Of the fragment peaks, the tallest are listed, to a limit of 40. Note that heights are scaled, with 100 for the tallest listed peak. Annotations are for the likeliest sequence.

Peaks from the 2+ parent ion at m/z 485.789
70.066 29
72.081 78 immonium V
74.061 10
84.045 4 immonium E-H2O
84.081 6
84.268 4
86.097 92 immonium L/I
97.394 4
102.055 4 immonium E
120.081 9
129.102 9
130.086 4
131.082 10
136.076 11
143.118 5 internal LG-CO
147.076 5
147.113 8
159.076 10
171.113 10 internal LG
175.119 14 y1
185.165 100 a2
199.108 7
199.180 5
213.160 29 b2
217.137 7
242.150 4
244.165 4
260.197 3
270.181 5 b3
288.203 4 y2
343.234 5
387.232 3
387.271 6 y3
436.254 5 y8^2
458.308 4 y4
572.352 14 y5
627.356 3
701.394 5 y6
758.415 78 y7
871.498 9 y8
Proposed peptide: VLGENAVLR (99%)
Modifications: none
Elemental formula: C42H75N13O13
Share of listed intensity explained: 75%
Protein match: Biliverdin reductase A (PLOB_00037062, A0ABN8P4V0)
Protein positions: 31-39
Protein's organism: Porites lobata
Precursor neutral mass: 969.563 Da

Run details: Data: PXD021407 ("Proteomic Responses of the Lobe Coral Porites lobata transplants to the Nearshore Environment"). Organism(s): Porites lobata. Recorded for this sample: material: coral fragment; extract: host S9 post-mitochondrial protein fraction, tryptic digest. enzyme=trypsin. Instrument: Q Exactive; fragmentation: HCD.